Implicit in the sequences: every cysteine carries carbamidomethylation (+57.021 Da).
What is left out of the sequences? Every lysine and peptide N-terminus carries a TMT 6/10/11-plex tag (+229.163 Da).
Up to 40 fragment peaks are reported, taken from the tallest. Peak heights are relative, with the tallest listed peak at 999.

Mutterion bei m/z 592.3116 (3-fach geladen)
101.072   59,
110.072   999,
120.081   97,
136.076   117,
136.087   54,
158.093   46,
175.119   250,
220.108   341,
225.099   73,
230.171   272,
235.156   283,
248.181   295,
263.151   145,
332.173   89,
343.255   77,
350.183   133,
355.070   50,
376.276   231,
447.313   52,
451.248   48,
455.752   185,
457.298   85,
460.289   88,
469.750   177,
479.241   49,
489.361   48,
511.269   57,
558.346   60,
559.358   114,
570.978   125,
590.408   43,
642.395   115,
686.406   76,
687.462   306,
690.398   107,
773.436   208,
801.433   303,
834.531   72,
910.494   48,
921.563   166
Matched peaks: Imm-Q at 101.072, Imm-H at 110.072, y1-NH3 at 158.093, y1 at 175.119, intact tag at 230.171, b1 at 343.255, b2 at 457.298, y4 at 460.289, b6++ at 469.750, y8-NH3++ at 479.241, b3 at 558.346, y5 at 559.358, p-CH4SO+++ at 570.978, b4 at 686.406, y6 at 690.398, a5 at 773.436, b5 at 801.433, y8-CH4SO at 910.494
Assignment: LNTQDHM[Oxidation]MVTALR
Reliability: strong
Modifications: oxidation on M7
Calculated mass: 1773.9069 Da
Share of listed intensity explained: 51%
Cleavages seen: 10 of 12
Protein match: Myeloid-specific peroxidase (mpx, I3J6I9)
Protein's organism: Oreochromis niloticus
Residues whose order the peaks leave open: T10-L12

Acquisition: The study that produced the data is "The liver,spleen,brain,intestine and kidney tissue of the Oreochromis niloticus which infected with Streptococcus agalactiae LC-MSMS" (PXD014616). Sample: Oreochromis niloticus niloticus. Tissue lysis in urea/SDS, reduction, alkylation, trypsin digestion, TMT labelling, pooling, high-pH reversed-phase fractionation, then nanoLC C18 with Q Exactive MS/MS (m/z 350-1300). Conditions of this sample: fraction: 5. Proteins were digested with trypsin. Instrument: Q Exactive (fragmentation by HCD).